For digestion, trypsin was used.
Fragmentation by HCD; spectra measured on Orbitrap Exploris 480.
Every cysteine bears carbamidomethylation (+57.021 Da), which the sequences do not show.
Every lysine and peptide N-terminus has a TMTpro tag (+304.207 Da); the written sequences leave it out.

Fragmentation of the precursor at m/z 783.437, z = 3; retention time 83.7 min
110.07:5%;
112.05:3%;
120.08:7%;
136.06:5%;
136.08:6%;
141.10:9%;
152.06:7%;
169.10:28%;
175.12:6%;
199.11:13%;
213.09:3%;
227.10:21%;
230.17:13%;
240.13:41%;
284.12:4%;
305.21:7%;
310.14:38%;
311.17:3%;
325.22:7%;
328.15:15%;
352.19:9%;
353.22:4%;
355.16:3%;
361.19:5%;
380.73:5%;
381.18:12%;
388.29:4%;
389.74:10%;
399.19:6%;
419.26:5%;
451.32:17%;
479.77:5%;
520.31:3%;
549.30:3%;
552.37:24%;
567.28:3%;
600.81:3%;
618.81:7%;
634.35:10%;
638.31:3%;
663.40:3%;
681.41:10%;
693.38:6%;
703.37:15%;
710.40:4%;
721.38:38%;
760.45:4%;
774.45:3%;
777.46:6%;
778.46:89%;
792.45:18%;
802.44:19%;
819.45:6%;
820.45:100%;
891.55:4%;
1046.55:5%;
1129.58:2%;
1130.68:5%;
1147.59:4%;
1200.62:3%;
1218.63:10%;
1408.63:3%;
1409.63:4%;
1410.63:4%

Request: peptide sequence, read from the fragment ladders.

The precursor ion (m/z 783.437, charge 3+) has a neutral mass of 2347.289 Da.

y series, read from the C-terminus, starting from water plus a proton (19.018):
y1 451.32: +432.30 = K(+304.21)
y2 552.37: +101.05 = T
y3 681.41: +129.04 = E
y4 778.46: +97.05 = P
y5 891.55: +113.09 = L/I
y 1130.68: +239.13 = an unread stretch
Final y -> MH+: 1217.62 = an unread stretch

b-ion series, N-terminus onward, starting at 1.007 (a proton):
b1 419.26: +418.25 = N with the terminal +304.21
b2 520.31: +101.05 = T
b3 634.35: +114.04 = N
b4 721.38: +87.03 = S
b5 820.45: +99.07 = V
b7 1046.55: +226.10 = maybe E + P; order not shown
b8 1147.59: +101.04 = T
b9 1218.63: +71.04 = A

That gives NTNSV<226.10>TA<239.13>LPETK; these steps do not settle the rest. L is written for L/I.

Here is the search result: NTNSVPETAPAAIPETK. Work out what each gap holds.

226.10 Da is PE, whose residues add up to 226.095.
239.13 Da is PAA, whose residues add up to 239.127.
Peptide mass: 2347.288 Da (calculated).

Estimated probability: 0.99
Identified fragments:
mz,ion
820.45,b5
778.46,y4
240.13,internal APA
721.38,b4
310.14,internal PET-H2O
169.10,internal AP
552.37,y2
227.10,internal PE
802.44,b5-H2O
792.45,a5
451.32,y1
328.15,internal PET
703.37,b4-H2O
199.11,internal PE-CO
1218.63,b9
681.41,y3
634.35,b3
389.74,y4++
141.10,internal AP-CO
305.21,tag ion
399.19,internal PETA
693.38,a4
1130.68,y8
1046.55,b7
419.26,b1
380.73,y4-H2O++
1147.59,b8
353.22,internal PAAI
760.45,y4-H2O
891.55,y5
520.31,b2
1200.62,b9-H2O
311.17,internal APAA
567.28,internal PETAPA
663.40,y3-H2O
1129.58,b8-H2O